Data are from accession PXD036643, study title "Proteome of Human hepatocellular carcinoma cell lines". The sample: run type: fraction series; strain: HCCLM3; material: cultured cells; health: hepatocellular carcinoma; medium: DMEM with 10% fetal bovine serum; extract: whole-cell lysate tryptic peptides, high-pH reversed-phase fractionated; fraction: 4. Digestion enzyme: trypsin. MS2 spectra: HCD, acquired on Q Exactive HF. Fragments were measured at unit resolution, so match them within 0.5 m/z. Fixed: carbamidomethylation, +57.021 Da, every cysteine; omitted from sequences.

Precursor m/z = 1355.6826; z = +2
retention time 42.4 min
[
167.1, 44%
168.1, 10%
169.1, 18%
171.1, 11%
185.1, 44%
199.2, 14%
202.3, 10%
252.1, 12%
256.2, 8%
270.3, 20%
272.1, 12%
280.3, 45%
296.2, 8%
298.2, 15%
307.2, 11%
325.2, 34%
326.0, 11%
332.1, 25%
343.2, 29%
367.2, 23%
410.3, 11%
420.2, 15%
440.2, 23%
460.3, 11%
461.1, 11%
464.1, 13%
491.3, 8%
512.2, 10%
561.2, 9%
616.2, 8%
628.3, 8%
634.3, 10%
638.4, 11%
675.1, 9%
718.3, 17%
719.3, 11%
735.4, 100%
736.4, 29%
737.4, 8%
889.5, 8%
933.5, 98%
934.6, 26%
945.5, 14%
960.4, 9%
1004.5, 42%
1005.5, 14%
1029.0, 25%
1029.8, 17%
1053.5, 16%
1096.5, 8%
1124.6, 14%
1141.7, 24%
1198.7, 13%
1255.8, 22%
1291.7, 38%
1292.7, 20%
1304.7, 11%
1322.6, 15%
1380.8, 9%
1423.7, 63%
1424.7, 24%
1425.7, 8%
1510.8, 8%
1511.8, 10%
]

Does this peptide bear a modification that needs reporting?
Modifications to report: none.

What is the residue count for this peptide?
28 amino acid residues.

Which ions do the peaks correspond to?
272.1 (y2 +PR) | 440.2 (y4 +PA) | 638.4 (y6 +PT) | 735.4 (y7 +P) | 933.5 (y9 +PT) | 1004.5 (y10 +A) | 1141.7 (y11 +H) | 1198.7 (y12 +G) | 1255.8 (y13 +G) | 1423.7 (y15 +PA) | 1510.8 (y16 +S) | 1029.0 (y21++) | 256.2 (b3 +SAP) | 889.5 (b19++) | 718.3 (y7-NH3) | 1124.6 (y11-NH3) | 1096.5 (b11-NH3) | 325.2 (y3-H2O or b4-H2O) | 343.2 (b4 or y3) | 736.4 (y7 13C) | 934.6 (y9 13C) | 1005.5 (y10 13C) | 1424.7 (y15 13C)

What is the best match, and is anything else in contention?
  SAPSIPTPAYQSSPAGGHAPTPPTPAPR [98%]

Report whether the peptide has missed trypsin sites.
The peptide contains none.

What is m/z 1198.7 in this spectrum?
For m/z 1198.7, the assignment is y12: the last 12 residues (GHAPTPPTPAPR), charge 1+.